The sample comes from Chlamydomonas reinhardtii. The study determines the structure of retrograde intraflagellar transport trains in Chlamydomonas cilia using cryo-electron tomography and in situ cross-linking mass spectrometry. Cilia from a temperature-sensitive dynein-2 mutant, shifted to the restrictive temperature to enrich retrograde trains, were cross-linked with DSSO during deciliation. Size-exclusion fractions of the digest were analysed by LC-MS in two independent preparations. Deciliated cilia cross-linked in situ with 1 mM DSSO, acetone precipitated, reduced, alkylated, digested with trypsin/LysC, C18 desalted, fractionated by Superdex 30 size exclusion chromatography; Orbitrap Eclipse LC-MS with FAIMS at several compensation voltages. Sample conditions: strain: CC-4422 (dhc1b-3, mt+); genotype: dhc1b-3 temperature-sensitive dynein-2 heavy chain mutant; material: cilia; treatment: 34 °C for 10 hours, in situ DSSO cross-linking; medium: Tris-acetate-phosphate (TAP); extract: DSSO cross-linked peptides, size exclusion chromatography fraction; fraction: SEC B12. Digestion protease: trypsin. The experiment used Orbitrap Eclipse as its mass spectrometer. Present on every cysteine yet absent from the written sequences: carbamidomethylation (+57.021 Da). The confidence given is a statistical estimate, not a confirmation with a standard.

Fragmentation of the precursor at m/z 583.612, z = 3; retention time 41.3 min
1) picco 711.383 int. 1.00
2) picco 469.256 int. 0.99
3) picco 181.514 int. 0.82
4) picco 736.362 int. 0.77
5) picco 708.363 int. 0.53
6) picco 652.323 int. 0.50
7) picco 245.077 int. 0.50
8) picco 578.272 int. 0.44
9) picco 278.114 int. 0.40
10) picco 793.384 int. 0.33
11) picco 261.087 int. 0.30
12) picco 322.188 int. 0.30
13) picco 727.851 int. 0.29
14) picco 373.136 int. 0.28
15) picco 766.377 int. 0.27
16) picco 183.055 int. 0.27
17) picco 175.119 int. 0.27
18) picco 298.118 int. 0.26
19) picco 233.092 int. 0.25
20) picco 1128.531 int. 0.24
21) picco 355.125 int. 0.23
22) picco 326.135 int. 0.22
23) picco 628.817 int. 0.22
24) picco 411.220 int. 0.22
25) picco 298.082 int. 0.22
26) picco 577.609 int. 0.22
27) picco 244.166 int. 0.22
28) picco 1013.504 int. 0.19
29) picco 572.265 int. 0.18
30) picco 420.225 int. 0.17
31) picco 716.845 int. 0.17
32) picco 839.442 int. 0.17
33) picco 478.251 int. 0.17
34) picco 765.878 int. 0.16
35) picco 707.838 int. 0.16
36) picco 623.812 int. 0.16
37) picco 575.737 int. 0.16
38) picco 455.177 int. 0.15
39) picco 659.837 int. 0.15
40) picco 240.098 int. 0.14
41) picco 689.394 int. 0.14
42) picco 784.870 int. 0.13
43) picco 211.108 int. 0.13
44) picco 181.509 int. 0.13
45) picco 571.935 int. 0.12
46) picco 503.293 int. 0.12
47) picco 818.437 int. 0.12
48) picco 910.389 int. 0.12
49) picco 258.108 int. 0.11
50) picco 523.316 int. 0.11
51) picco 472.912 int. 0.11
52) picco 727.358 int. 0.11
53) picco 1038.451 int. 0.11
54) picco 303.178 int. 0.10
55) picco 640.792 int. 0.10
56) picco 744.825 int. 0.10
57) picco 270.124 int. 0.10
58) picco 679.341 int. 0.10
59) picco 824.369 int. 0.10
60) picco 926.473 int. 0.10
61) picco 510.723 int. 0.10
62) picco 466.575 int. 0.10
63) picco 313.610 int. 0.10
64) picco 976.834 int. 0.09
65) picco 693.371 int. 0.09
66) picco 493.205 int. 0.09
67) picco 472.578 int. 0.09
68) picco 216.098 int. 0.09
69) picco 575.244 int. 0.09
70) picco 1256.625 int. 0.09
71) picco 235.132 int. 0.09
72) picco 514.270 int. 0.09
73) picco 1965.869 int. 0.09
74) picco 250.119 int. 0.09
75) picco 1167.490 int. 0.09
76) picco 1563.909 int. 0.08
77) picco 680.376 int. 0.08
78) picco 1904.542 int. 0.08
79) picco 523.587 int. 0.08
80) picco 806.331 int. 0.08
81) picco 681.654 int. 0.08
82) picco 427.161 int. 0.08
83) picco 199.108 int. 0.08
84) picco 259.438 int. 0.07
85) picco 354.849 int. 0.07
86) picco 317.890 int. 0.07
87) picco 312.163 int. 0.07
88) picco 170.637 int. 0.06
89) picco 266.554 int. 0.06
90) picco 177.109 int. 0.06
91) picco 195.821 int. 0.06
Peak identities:
* 175.119 = y1
* 322.188 = y2
* 469.256 = y3
* 235.132 = y3(2+)
* 711.383 = y5
* 839.442 = y6
* 420.225 = y6(2+)
* 926.473 = y7
* 1013.504 = y8
* 1128.531 = y9
* 1256.625 = y10
* 628.817 = y10(2+)
* 679.341 = y11(2+)
* 736.362 = y12(2+)
* 793.384 = y13(2+)
* 278.114 = b2
* 493.205 = b4
* 910.389 = b8
* 1038.451 = b9
* 1167.490 = b10
* 640.792 = b11(2+)
* 693.371 = y5-H2O
* 411.220 = y6-H2O(2+)
* 727.358 = y12-H2O(2+)
* 727.851 = y12-NH3(2+)
* 784.870 = y13-NH3(2+)
* 261.087 = b2-NH3
* 806.331 = b7-NH3
* 510.723 = b9-H2O(2+)
* 575.244 = b10-H2O(2+)
* 575.737 = b10-NH3(2+)
* 250.119 = a2
* 577.609 = precursor-H2O(3+)
* 216.098 = int NT
* 240.098 = int QE-H2O
* 258.108 = int QE
ID: YNNTKDSSQELFFR
Estimated confidence: very strong, 99%
Modified residues: none
Formula: C77H113N21O26
Bonds covered: 13 of 13
Protein: SPX domain-containing protein (CHLRE_09g402775v5, A0A2K3DF66)
Location: 55-68
Measured neutral mass: 1747.814 Da
Order not shown by the fragments: none